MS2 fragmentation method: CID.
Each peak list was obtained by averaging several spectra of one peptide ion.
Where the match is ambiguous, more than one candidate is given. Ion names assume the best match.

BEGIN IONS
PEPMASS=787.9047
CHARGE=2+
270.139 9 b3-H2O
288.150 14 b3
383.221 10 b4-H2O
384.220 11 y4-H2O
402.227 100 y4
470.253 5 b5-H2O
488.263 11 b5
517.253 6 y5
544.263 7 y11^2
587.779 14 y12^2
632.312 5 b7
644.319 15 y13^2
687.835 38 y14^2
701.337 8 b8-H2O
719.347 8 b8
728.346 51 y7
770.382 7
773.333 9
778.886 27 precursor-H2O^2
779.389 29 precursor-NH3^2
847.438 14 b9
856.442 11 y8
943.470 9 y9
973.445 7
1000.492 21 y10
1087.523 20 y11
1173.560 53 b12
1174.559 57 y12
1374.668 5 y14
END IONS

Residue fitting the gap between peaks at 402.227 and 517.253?
The residue mass of aspartate (D) is 115.027, which matches the gap of 115.026.

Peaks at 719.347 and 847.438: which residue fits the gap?
Gap: 128.091 | Match: lysine (K) | Residue mass: 128.095

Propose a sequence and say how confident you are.
SLSLSSGSKPNDPSAK
Confidence: very high, 99%

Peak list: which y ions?
y4, y5, y7, y8, y9, y10, y11, y12, y13 and y14.